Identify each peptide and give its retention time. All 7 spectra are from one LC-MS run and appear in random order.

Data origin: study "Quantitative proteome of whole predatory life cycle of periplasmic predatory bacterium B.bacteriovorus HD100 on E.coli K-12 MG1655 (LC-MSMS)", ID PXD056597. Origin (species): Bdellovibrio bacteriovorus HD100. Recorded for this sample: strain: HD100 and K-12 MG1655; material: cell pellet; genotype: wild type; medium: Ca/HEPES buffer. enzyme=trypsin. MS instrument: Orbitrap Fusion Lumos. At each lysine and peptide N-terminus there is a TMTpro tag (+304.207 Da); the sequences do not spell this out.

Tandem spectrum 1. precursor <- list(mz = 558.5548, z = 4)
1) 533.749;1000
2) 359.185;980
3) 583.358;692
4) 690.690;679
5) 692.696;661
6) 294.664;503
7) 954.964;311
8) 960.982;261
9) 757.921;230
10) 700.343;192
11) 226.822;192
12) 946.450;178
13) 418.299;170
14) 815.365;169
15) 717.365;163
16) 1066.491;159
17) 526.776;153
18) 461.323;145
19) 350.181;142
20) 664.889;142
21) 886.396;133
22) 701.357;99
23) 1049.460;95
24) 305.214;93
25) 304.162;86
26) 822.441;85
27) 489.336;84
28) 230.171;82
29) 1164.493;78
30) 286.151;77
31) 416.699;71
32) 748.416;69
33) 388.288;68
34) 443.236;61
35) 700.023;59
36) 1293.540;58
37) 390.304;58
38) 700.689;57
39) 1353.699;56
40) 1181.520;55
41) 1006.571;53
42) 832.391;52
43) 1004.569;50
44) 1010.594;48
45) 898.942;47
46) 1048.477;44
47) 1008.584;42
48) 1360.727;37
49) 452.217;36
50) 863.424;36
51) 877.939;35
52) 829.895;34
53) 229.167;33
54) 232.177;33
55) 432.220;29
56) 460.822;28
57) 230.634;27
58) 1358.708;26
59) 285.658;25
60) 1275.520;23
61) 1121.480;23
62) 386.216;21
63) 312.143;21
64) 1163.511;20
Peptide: IAKEDYADEQRER [0.99]
Fragment ions:
533.75 → y8^2
359.19 → y5^2
583.36 → b5^2
294.66 → y4^2
757.92 → b8^2
700.34 → y5-NH3
418.30 → b1
815.37 → y6-NH3
717.37 → y5
1066.49 → y8
461.32 → b3^2
350.18 → y5-H2O^2
664.89 → b6^2
886.40 → y7-NH3
1049.46 → y8-NH3
305.21 → cleaved tag
304.16 → y2
822.44 → b9^2
489.34 → b2
1164.49 → y9-NH3
286.15 → y2-H2O
416.70 → y6^2
748.42 → int(AKED)
443.24 → y3-NH3
1293.54 → y10-NH3
390.30 → a1
1181.52 → y9
832.39 → y6
898.94 → y12-NH3^2
1048.48 → y8-H2O
452.22 → y7^2
863.42 → y11-NH3^2
230.63 → y3^2
285.66 → y4-H2O^2
1163.51 → y9-H2O
tR = 42.4 min

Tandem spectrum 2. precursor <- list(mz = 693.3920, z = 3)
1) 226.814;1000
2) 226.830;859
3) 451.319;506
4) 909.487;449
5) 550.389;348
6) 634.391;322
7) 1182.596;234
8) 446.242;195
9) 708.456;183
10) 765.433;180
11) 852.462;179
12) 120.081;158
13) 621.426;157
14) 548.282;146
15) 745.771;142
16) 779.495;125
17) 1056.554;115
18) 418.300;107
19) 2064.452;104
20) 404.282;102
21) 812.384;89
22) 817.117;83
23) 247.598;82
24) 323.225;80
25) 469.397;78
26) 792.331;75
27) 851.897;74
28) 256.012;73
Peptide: VVMMSGFGSVASAVK [0.99]
Fragment ions:
451.32 → y1
909.49 → b6
550.39 → y2
634.39 → b3
1182.60 → b9-H2O
708.46 → y4
765.43 → b4
852.46 → b5
120.08 → immonium F
621.43 → y3
779.50 → y5
1056.55 → b7
404.28 → b1
tR = 84.4 min

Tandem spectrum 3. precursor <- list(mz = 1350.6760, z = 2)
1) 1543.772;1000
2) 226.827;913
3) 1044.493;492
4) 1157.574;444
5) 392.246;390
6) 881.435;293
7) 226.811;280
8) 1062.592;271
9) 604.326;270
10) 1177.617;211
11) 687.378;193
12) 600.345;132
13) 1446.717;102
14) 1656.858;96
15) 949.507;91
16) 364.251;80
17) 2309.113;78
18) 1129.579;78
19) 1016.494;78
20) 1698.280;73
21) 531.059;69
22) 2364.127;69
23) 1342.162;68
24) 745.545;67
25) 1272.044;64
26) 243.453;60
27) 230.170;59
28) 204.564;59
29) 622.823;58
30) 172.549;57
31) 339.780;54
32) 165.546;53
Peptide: SPDYNYLPGPDDIYVSPSQIR [0.99]
Fragment ions:
1543.77 → y14
1044.49 → b6
1157.57 → b7
392.25 → b1
881.44 → b5
1062.59 → y9
604.33 → b3
1177.62 → y10
687.38 → y6
600.35 → y5
1446.72 → y13
1656.86 → y15
949.51 → y8
364.25 → a1
2309.11 → y20
1129.58 → a7
1016.49 → a6
1342.16 → precursor-NH3^2
tR = 79.3 min

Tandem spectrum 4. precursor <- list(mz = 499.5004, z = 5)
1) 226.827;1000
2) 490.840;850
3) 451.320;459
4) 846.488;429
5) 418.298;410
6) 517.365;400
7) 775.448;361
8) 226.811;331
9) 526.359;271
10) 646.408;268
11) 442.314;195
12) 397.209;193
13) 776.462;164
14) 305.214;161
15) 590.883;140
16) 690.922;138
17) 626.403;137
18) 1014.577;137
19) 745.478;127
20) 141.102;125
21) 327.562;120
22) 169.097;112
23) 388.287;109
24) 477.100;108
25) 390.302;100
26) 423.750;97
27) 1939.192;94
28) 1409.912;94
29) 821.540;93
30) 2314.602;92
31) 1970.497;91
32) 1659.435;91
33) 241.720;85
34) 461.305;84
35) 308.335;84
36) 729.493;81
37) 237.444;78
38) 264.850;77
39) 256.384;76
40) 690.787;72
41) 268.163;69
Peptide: LVEEAPAVEAEAPKK [0.99]
Fragment ions:
490.84 → y3^2
451.32 → y1
846.49 → b5
418.30 → b1
517.37 → b2
775.45 → b4
526.36 → y4^2
646.41 → b3
442.31 → y2^2
397.21 → int(PAVE)
305.21 → cleaved tag
590.88 → y5^2
690.92 → y7^2
626.40 → y6^2
1014.58 → b7
141.10 → int(AP-CO)
327.56 → y3^3
169.10 → int(AP)
390.30 → a1
268.16 → int(PAV)
tR = 63.5 min

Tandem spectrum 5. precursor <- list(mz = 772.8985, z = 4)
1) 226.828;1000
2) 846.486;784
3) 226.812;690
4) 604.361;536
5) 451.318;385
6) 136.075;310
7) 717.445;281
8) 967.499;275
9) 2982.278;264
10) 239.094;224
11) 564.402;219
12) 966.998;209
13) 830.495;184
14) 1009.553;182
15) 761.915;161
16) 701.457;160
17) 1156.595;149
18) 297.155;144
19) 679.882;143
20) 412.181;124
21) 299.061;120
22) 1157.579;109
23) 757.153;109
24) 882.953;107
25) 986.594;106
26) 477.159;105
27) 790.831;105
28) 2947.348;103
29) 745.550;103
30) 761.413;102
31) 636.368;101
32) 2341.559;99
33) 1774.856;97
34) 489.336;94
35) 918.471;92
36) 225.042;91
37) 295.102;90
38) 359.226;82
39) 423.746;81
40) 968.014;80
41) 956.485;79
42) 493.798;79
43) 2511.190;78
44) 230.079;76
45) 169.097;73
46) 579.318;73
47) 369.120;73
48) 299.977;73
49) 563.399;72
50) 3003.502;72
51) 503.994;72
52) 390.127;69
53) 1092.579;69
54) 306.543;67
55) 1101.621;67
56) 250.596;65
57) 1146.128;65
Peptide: ALDIEYM(+15.99)PAQDYSGLDGVEHIK [0.99]
Fragment ions:
846.49 → b5
604.36 → b3
451.32 → y1
136.08 → immonium Y
717.45 → b4
967.50 → y15^2 M+1
564.40 → y2
967.00 → y15^2
830.50 → y4
1009.55 → b6
761.92 → y11^2 M+1
701.46 → y3
1156.60 → b7
297.16 → int(PAQ)
679.88 → y10^2
412.18 → int(PAQD)
882.95 → y13^2
986.59 → y6
761.41 → y11^2
636.37 → y9^2
489.34 → b2
918.47 → y14^2
493.80 → y6^2
169.10 → int(PA)
1092.58 → b7-CH4SO
1101.62 → y7
tR = 77.7 min

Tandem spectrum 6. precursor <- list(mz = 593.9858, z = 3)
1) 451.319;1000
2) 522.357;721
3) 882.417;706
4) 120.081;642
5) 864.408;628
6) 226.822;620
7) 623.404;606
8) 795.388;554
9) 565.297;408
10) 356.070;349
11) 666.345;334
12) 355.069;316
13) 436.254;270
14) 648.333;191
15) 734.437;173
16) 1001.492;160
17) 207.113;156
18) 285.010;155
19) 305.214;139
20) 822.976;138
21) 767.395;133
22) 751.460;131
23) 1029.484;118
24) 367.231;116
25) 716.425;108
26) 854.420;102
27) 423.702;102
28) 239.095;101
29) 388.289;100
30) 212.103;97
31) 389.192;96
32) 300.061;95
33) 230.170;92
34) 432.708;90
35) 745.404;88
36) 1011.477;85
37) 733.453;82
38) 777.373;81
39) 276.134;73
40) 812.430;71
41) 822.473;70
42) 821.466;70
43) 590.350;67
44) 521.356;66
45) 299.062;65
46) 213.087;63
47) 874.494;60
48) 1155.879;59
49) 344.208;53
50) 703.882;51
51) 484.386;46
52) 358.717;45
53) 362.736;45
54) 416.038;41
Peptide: METESFQTAK [0.99]
Fragment ions:
451.32 → y1
522.36 → y2
882.42 → b5
120.08 → immonium F
864.41 → b5-H2O
623.40 → y3
795.39 → b4
565.30 → b2
666.35 → b3
436.25 → b1
648.33 → b3-H2O
734.44 → y4-NH3
1001.49 → a6
305.21 → cleaved tag
767.40 → a4
751.46 → y4
1029.48 → b6
367.23 → y4-H2O^2
854.42 → a5
1011.48 → b6-H2O
733.45 → y4-H2O
777.37 → b4-H2O
276.13 → int(FQ)
tR = 55.9 min

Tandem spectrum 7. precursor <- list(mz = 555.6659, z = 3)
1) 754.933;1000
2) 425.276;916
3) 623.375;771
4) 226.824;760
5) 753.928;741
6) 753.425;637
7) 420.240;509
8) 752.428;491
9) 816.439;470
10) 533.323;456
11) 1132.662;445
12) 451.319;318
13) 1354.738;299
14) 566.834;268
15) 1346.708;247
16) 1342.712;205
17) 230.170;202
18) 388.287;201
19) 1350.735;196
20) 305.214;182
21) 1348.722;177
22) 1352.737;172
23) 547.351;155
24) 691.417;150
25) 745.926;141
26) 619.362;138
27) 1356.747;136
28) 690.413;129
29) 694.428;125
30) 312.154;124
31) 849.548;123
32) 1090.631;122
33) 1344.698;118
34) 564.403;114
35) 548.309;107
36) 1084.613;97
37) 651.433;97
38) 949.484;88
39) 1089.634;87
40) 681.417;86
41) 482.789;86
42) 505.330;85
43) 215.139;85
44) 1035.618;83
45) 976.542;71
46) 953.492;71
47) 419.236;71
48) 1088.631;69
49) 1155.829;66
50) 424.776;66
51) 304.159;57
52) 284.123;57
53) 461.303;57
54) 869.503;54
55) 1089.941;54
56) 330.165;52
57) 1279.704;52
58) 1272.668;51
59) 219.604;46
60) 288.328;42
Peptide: DLPADLKER [0.99]
Fragment ions:
425.28 → y4^2
623.38 → y8^2
420.24 → b1
816.44 → b5
533.32 → b2
1132.66 → y7
566.83 → y7^2
305.21 → cleaved tag
849.55 → y4
681.42 → b7^2
482.79 → y5^2
505.33 → a2
1035.62 → y6
304.16 → y2
284.12 → int(PAD)
tR = 55.0 min